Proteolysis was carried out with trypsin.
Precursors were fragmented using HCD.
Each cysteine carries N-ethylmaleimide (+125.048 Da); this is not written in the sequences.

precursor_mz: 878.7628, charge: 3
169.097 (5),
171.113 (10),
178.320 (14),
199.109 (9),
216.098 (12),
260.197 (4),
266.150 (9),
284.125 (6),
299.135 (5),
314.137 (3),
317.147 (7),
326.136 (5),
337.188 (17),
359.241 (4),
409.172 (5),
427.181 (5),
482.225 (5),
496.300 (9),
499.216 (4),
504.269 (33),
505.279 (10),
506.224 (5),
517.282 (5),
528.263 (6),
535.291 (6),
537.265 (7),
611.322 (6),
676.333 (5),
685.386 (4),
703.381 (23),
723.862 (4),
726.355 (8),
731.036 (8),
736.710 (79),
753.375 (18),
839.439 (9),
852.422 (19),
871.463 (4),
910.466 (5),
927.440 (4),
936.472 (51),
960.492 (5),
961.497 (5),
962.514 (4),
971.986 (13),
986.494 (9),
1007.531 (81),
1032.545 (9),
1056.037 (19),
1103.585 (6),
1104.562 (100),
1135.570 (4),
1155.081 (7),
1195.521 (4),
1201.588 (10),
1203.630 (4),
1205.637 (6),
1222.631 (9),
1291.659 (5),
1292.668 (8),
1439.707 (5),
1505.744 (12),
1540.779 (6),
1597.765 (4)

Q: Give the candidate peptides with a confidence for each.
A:
1. (+42.01)-ADPTPPAAPAPTPADSQPALDDHLAR | 99%

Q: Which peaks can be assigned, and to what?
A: internal PA (169.097), internal PT-CO (171.113), internal PT (199.109), internal SQ (216.098), internal PPA (266.150), internal PAD (284.125), internal DPT (314.137), b3 (326.136), internal PPAA (337.188), y3 (359.241), b4-H2O (409.172), b4 (427.181), internal PTPAD (482.225), y4 (496.300), internal PADSQ (499.216), y9++ (504.269), internal PPAAPA (505.279), b5-H2O (506.224), internal PTPPAA (535.291), y5 (611.322), y6 (726.355), y14++ (753.375), y7 (839.439), y16++ (852.422), y8 (910.466), y18++ (936.472), y19++ (971.986), y9 (1007.531), y21++ (1056.037), y22++ (1104.562), y23++ (1155.081), y11 (1222.631), y14 (1505.744)